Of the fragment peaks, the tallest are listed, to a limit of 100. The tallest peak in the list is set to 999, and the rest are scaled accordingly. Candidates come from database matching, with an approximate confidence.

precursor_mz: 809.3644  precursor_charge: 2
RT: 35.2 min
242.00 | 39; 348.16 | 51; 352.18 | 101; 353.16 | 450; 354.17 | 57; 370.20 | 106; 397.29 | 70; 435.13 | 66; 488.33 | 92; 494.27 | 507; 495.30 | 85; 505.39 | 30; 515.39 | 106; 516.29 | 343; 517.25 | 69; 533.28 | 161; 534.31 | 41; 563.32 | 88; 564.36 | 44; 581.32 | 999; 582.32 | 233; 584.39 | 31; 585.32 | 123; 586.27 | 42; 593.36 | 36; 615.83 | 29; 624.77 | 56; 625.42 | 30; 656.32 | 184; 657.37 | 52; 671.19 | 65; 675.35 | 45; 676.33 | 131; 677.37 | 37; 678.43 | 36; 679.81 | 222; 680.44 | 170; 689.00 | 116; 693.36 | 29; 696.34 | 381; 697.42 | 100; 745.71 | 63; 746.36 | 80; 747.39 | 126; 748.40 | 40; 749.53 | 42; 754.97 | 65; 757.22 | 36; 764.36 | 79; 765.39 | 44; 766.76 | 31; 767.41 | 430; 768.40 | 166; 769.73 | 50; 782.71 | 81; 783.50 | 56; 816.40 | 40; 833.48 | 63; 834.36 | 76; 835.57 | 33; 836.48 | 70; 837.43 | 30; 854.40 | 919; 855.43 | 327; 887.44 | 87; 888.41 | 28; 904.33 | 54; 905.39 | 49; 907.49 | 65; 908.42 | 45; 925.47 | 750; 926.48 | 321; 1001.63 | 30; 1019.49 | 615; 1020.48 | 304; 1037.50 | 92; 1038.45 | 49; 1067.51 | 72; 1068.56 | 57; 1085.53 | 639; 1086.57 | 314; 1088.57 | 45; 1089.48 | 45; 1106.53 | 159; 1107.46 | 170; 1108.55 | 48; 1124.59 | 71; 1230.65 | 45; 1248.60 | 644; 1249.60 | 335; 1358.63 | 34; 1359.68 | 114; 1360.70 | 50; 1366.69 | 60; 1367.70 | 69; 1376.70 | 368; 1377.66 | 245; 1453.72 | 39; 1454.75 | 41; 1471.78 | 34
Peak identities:
- 397.29: y3 +YSK
- 494.27: y4 +P
- 581.32: y5 +S
- 696.34: y6 +D
- 767.41: y7 +A
- 854.40: y8 +S
- 925.47: y9 +A
- 1085.53: y10 +C(+57.02)
- 1248.60: y11 +Y
- 624.77: y11^2+
- 1376.70: y12 +Q
- 689.00: y12^2+
- 370.20: b3 +QLQ
- 533.28: b4 +Y
- 693.36: b5 +C(+57.02)
- 764.36: b6 +A
- 1037.50: b9 +SAD
- 1124.59: b10 +S
- 563.32: y5-H2O
- 836.48: y8-H2O
- 907.49: y9-H2O
- 1067.51: y10-H2O
- 1358.63: y12-H2O
- 1359.68: y12-NH3
- 679.81: y12-H2O^2+
- 352.18: b3-H2O
- 353.16: b3-NH3
- 515.39: b4-H2O
- 516.29: b4-NH3
- 675.35: b5-H2O
- 676.33: b5-NH3
- 746.36: b6-H2O
- 747.39: b6-NH3
- 833.48: b7-H2O
- 834.36: b7-NH3
- 1019.49: b9-H2O
- 1106.53: b10-H2O
- 1107.46: b10-NH3
- 1366.69: b12-H2O
- 1453.72: b13-H2O
- 505.39: a4
- 354.17: b3-NH3 M+1
- 495.30: y4 M+1
- 517.25: b4-NH3 M+1
- 534.31: b4 M+1
- 582.32: y5 M+1
- 677.37: b5-NH3 M+1
- 697.42: y6 M+1
- 748.40: b6-NH3 M+1
- 765.39: b6 M+1
- 768.40: y7 M+1
- 855.43: y8 M+1
- 926.48: y9 M+1
- 1020.48: b9-H2O M+1
- 1038.45: b9 M+1
- 1086.57: y10 M+1
- 1108.55: b10-NH3 M+1
- 1249.60: y11 M+1
- 1360.70: y12-NH3 M+1
- 1377.66: y12 M+1
Hits: {"QLQYC(+57.02)ASADSPYSK": "99%"}
Mods: carbamidomethylation on C5
Theoretical neutral mass: 1616.7141 Da
Explained intensity: 85%
Organism: Rattus norvegicus
Precursor neutral mass: 1616.714 Da
Order not fixed by the main ion series: Q1-L2, Y12-K14

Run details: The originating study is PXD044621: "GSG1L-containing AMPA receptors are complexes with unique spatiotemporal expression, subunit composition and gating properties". Sample species: Rattus norvegicus. The study characterises AMPA receptor complexes containing the auxiliary subunit GSG1L in rat brain. GSG1L-containing complexes were affinity purified from solubilized brain membranes of wild-type rats with three anti-GSG1L antibodies, with GSG1L knockout brain as negative control, and co-purified proteins were quantified by LC-MS/MS. Conditions of this sample: material: brain membranes; extract: affinity purified protein complexes, in-gel tryptic digest. Cleavage enzyme: trypsin. These spectra were measured on LTQ Orbitrap Elite. Fragment tolerance: 0.5 m/z.